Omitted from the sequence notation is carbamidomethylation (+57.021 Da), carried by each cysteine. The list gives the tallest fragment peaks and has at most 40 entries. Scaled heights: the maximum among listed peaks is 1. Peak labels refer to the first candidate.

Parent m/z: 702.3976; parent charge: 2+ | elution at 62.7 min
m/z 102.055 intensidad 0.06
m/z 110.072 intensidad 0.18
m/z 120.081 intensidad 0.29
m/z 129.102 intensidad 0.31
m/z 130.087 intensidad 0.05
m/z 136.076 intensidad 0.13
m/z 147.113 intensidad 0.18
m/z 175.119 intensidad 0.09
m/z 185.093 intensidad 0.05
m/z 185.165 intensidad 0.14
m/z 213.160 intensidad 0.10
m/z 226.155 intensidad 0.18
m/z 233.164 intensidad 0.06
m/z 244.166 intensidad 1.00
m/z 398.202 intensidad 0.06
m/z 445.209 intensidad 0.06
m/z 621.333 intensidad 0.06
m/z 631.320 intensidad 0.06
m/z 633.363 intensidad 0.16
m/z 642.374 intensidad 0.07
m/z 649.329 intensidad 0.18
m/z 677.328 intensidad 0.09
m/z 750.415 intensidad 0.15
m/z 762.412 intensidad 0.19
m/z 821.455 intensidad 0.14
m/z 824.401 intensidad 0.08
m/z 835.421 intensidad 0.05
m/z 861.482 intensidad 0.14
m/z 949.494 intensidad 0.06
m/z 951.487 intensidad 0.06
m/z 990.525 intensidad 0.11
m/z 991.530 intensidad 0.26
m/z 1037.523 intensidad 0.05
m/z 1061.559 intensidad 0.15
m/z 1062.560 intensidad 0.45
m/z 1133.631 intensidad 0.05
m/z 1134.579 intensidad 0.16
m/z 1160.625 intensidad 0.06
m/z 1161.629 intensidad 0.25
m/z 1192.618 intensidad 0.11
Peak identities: 147.113 is y1, 244.166 is y2, 642.374 is y6, 649.329 is b6, 762.412 is b7, 861.482 is b8, 990.525 is b9, 1061.559 is b10, 1160.625 is b11, 129.102 is y1-H2O, 130.087 is y1-NH3, 226.155 is y2-H2O, 631.320 is b6-H2O, 621.333 is a6, 102.055 is immonium E, 110.072 is immonium H
Peptide candidates:
* (pyro)-QLISSHLVEAVPK [0.99]
Modified residues: cyclisation to pyroglutamate on the N-terminus
Formula: C64H106N16O19
Matched intensity: 49%
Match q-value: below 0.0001
Protein's organism: Sordaria macrospora
Neutral mass: 1402.781 Da

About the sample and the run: The specimen is from Sordaria macrospora. Sample conditions: strain: R19027 (wild type); genotype: wild type; genome: PRJNA391581; material: mycelium; time: 7 days; medium: BMM liquid medium; method: trypsin digestion, pH 8. Protein digestion was performed with trypsin.